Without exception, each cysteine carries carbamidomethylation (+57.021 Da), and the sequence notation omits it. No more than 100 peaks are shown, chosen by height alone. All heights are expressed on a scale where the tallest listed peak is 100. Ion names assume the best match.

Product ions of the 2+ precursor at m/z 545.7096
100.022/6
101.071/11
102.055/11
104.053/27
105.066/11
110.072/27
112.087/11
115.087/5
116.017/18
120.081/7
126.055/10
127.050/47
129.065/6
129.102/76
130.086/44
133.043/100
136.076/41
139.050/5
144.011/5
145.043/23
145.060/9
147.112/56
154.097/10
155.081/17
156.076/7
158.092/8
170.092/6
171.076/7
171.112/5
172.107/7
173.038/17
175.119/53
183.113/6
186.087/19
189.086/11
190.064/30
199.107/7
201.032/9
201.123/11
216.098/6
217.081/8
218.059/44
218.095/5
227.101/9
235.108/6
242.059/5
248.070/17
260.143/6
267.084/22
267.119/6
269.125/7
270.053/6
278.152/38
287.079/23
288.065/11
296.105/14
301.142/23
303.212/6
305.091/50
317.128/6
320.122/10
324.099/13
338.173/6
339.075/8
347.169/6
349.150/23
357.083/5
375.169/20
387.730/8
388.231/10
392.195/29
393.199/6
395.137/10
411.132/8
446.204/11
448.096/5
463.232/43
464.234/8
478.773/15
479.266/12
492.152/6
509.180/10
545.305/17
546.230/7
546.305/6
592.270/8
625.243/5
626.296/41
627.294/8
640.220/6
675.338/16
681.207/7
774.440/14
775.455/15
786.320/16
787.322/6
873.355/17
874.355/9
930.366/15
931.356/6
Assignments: 104.053 Imm-M, 127.050 internal GS-H2O, 129.102 y1-H2O, 130.086 y1-NH3, 133.043 a1, 136.076 Imm-Y, 145.060 internal GS, 147.112 y1, 158.092 internal AN-CO, 186.087 internal AN, 190.064 a2, 218.059 b2, 235.108 internal YA, 248.070 internal SC, 260.143 y2-H2O, 278.152 y2, 287.079 b3-H2O, 296.105 internal CY-CO, 305.091 b3, 317.128 internal ANM, 324.099 internal CY, 349.150 internal YAN, 375.169 y3-NH3, 392.195 y3, 393.199 y3 M+1, 395.137 internal CYA, 411.132 internal SCY, 446.204 y4-NH3, 463.232 y4, 464.234 y4 M+1, 509.180 internal CYAN, 626.296 y5, 627.294 y5 M+1, 681.207 b6-H2O, 786.320 y6, 787.322 y6 M+1, 873.355 y7, 874.355 y7 M+1
Rank 1: CGSCYANMK
Reliability: 0.99
Modified residues: only the fixed ones | Intensity explained: 59% | Bonds covered: 7 of 8 | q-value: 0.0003

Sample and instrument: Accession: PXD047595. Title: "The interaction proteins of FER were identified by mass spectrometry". Species: Arabidopsis thaliana. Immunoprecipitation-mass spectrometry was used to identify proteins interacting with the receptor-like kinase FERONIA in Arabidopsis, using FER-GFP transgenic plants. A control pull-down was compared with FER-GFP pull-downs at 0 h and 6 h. Bead-bound IP proteins denatured in GdmCl, filter-aided (10 kDa) trypsin digestion, C18 StageTip desalting; nano-LC C18 90 min gradient on Q Exactive Plus, top-20 DDA HCD. Sample details: genotype: FER-GFP transgenic; treatment: FER-GFP pull-down. Digestion was done with trypsin. Mass spectrometer: Q Exactive Plus. Fragmentation method: HCD.